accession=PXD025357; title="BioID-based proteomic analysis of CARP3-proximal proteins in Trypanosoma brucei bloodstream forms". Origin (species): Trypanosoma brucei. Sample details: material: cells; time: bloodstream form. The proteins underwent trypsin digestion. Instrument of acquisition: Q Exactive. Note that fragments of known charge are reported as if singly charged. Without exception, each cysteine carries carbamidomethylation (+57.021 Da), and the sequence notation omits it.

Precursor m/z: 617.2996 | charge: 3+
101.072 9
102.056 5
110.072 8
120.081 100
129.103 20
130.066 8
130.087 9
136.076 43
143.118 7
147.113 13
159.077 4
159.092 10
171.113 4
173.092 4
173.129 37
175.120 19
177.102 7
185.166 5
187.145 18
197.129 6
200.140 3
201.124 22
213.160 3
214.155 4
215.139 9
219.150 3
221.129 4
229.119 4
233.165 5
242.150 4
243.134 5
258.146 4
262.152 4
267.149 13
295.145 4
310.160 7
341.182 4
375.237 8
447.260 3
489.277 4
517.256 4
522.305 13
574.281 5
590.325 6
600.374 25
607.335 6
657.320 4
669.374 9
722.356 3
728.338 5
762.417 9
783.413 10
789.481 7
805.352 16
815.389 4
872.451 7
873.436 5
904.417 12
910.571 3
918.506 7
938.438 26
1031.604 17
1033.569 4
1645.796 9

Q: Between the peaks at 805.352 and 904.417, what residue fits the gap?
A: Taking the difference yields 99.065, in agreement with valine (V), residue mass 99.068.

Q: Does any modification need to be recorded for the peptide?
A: Negative.

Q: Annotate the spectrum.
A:
* 175.120 = y1
* 262.152 = y2
* 375.237 = y3
* 522.305 = y4
* 669.374 = y5
* 783.413 = y6
* 1645.796 = y13
* 805.352 = b7
* 904.417 = b8
* 177.102 = a2
* 120.081 = F immonium
* 136.076 = Y immonium

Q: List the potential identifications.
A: {"GFVDRDDVYNFFISR": "very high"}

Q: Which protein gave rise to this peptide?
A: Dynein heavy chain, putative (Tb11.01.3010, Q383F6), residues 2607 to 2621.

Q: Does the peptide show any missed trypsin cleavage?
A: 1 found, after R5.